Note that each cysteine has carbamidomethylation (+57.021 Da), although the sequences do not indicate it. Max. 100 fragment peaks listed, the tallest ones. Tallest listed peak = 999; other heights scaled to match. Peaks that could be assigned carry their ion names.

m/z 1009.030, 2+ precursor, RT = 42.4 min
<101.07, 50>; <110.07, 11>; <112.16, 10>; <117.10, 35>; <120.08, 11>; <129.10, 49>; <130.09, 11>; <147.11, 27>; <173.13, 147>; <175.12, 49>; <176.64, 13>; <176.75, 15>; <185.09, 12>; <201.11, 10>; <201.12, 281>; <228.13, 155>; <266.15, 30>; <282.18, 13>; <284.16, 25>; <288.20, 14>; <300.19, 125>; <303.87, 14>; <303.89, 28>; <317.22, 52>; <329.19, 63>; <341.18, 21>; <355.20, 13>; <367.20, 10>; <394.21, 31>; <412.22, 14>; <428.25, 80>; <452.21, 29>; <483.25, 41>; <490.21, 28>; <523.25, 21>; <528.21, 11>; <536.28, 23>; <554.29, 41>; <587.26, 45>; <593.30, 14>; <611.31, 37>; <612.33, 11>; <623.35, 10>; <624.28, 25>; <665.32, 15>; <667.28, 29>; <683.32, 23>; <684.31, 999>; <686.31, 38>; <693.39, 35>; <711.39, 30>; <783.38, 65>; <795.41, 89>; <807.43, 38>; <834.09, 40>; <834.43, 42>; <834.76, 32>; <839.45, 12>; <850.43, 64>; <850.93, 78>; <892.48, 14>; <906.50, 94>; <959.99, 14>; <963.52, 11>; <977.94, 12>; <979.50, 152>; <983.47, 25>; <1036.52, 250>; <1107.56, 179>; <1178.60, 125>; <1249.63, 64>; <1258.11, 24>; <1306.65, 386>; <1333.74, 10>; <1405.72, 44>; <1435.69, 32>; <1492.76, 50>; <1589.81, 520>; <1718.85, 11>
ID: no confident match
Observed mass: 2016.045 Da

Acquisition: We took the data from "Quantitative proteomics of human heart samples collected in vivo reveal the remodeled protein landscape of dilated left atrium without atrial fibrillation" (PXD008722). Sample source (organism): Homo sapiens. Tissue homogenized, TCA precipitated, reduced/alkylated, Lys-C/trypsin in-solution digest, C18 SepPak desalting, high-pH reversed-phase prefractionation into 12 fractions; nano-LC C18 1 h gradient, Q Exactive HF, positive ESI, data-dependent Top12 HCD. Recorded for this sample: material: right atrium biopsy; clinical group: mitral valve regurgitation; fraction: 12. Protein cleavage by trypsin. Frag. method: HCD.